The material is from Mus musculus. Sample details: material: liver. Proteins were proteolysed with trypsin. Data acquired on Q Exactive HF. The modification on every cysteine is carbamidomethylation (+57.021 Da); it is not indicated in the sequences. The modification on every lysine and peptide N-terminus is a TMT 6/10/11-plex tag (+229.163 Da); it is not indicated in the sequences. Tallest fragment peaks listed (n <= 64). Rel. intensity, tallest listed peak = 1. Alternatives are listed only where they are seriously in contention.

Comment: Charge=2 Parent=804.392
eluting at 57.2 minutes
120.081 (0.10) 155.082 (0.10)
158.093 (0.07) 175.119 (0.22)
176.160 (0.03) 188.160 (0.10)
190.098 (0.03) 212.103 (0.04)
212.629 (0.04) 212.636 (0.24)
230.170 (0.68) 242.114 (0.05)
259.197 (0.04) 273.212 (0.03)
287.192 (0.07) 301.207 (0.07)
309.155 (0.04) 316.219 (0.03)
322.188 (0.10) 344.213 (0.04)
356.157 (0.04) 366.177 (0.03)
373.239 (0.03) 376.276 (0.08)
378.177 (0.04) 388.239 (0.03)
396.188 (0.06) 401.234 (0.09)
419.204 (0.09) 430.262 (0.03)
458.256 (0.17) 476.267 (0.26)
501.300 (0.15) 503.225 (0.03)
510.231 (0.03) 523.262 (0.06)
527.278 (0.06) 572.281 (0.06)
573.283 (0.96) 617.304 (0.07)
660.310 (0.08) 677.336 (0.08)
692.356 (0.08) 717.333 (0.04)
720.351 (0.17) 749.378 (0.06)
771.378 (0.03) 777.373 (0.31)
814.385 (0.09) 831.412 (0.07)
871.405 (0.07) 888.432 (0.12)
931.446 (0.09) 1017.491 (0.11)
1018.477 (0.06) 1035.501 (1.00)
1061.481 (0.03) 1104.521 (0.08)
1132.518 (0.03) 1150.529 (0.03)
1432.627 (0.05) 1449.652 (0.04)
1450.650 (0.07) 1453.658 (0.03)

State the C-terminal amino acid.
Arginine, symbol R.

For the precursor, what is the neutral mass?
1606.769 Da, calculated as (m/z − 1.00728) × 2.

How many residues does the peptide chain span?
A total of 15 residues.

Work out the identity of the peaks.
120.081: immonium F
155.082: GP internal
158.093: y1-NH3
175.119: y1
212.103: GPG internal
230.170: cleaved tag
242.114: PGS internal
259.197: a1
287.192: b1
309.155: GPGP internal
316.219: a2
322.188: y2
344.213: b2
356.157: PGSN internal
373.239: a3
396.188: PGPGS internal
401.234: b3
419.204: y3-NH3
430.262: a4
458.256: b4
503.225: PGSNF internal
510.231: PGPGSN internal
523.262: y4
573.283: b5
660.310: y6-NH3
677.336: y6
692.356: a6
717.333: y7-NH3
720.351: b6
749.378: a7
777.373: b7
814.385: y8-NH3
831.412: y8
871.405: y9-NH3
888.432: y9
931.446: b9
1017.491: y10-H2O
1018.477: y10-NH3
1035.501: y10
1132.518: y11-H2O
1150.529: y11

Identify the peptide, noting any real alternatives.
GGGGN[+0.9840]FGPGPGSNFR, probability 0.99

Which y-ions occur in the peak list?
y1, y2, y4, y6, y8, y9, y10 and y11.

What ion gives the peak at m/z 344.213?
It is b2 at m/z 344.213: the first 2 residues (GG), charge 1+.

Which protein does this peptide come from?
Heterogeneous nuclear ribonucleoproteins A2/B1 (Hnrnpa2b1, O88569), residues 214 to 228.

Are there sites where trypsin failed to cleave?
None present.